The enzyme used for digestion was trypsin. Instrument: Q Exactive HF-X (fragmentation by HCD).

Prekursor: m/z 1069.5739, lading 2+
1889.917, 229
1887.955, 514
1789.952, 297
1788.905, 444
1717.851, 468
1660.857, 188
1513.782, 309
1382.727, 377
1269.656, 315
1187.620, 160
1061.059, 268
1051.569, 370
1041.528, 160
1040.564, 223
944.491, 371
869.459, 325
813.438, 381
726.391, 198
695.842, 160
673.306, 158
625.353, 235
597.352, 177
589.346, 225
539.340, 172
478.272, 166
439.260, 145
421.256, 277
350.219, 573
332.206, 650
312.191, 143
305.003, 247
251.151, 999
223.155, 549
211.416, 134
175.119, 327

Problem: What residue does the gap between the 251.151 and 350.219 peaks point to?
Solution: The distance between the peaks is 99.068, which fits the residue mass of valine (V), 99.068.

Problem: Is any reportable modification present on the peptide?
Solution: No modification to report.

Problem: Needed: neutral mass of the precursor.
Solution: Take the m/z, subtract 1.00728, multiply what remains by 2, and you get 2137.133 Da.

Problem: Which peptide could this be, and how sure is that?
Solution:
- HLVAGFMLTQNISHGLMLR, probability 99%

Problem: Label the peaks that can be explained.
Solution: 175.119: y1, 223.155: a2, 251.151: b2, 332.206: b3-18, 350.219: b3, 421.256: b4, 478.272: b5, 589.346: y5, 625.353: b6, 726.391: y6, 813.438: y7, 869.459: b8, 944.491: y17^2, 1040.564: y9, 1061.059: parent-17^2, 1269.656: y11, 1382.727: y12, 1513.782: y13, 1660.857: y14, 1717.851: y15, 1788.905: y16, 1887.955: y17

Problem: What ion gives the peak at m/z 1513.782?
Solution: The ion observed at m/z 1513.782 is y13. It represents the last 13 residues (MLTQNISHGLMLR), charge 1+.

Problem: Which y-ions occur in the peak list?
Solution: y1, y5, y6, y7, y9, y11, y12, y13, y14, y15, y16 and y17.

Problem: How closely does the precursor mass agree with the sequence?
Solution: Error in ppm: +2.0 (calculated m/z 1069.5717).